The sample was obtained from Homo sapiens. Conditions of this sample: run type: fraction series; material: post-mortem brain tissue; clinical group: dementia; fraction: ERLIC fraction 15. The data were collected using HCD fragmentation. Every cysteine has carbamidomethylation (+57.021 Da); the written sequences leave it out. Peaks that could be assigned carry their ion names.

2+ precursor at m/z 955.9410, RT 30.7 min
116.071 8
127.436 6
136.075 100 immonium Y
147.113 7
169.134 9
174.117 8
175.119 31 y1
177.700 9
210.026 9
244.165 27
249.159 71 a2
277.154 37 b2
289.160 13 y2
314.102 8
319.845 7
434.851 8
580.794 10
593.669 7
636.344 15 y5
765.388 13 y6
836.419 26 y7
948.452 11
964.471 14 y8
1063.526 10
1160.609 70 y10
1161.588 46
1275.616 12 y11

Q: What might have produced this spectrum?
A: YLEDDDPVQAEAYINR, 99%

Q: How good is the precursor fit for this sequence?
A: With a calculated m/z of 955.9420, the error comes to -1.0 ppm.

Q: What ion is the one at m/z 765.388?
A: m/z 765.388 is y6: the last 6 residues (EAYINR), charge 1+.

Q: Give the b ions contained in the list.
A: b2.